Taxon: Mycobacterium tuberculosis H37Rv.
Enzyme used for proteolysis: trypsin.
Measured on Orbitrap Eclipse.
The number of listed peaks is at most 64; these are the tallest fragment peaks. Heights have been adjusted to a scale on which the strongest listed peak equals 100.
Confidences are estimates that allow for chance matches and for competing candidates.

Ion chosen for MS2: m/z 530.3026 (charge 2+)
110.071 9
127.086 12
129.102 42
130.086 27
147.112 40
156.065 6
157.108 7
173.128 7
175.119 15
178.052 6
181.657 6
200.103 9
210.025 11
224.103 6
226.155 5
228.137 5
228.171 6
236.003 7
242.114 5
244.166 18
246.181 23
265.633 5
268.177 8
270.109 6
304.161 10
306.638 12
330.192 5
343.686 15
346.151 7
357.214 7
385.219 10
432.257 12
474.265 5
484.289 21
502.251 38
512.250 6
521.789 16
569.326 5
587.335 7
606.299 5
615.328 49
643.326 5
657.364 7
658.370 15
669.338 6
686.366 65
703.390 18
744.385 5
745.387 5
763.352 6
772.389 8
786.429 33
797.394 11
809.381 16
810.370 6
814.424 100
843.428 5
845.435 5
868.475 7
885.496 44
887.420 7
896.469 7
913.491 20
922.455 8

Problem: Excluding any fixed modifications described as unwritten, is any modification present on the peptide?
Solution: No, none to report.

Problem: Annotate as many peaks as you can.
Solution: 129.102 y1-18 | 130.086 y1-17 | 147.112 y1 | 200.103 int. AQ | 228.171 y2-18 | 246.181 y2 | 343.686 b6^2+ | 357.214 y3-17 | 385.219 b3 | 484.289 b4 | 521.789 precursor-17^2+ | 587.335 a5 | 615.328 b5 | 658.370 a6 | 669.338 b6-17 | 686.366 b6 | 786.429 a7 | 797.394 b7-17 | 814.424 b7 | 885.496 a8 | 896.469 b8-17 | 913.491 b8

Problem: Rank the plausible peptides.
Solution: RVEVMAQVK (confidence 99%)

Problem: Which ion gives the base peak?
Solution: That's b7 at m/z 814.424, in other words the first 7 residues (RVEVMAQ), charge 1+.

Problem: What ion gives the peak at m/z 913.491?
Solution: It is b8 at m/z 913.491: the first 8 residues (RVEVMAQV), charge 1+.